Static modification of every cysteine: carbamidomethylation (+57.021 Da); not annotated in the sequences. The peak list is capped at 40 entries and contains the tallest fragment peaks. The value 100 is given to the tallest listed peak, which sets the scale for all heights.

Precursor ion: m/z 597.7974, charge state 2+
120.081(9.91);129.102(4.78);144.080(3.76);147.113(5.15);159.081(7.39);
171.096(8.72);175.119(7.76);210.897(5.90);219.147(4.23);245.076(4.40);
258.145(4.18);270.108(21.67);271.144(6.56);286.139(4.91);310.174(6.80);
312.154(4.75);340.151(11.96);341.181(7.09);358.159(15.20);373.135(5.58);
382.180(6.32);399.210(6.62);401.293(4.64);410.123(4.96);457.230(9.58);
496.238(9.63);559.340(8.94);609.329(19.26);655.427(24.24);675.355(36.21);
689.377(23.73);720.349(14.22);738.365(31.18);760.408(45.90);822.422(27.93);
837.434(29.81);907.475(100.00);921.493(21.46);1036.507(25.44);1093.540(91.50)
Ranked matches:
1. (+27.99)-DTLVELGYEK (0.85)
Modified residues: formylation on the N-terminus | Theoretical neutral mass: 1193.5816 Da | Intensity explained: 23% | Bond coverage: 6 of 9 | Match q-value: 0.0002 | Protein match: Elongation factor 3 (CHLRE_04g222700v5, A8ISZ1) | Location: 854-863 | Organism: Chlamydomonas reinhardtii | Neutral mass: 1193.580 Da
What each peak is: 147.113 is y1+, 496.238 is y4+, 609.329 is y5+, 738.365 is y6+, 837.434 is y7+, 245.076 is b2+, 358.159 is b3+, 457.230 is b4+, 129.102 is y1-H2O+, 258.145 is y2-H2O+, 720.349 is y6-H2O+, 340.151 is b3-H2O+

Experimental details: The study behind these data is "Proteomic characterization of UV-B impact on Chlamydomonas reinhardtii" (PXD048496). The sample is from Chlamydomonas reinhardtii. Sample conditions: material: cells, membrane-enriched pellet; treatment: UV-B; time: 16 h; medium: High Salt Medium. Protein cleavage by trypsin. These spectra were measured on Q Exactive HF.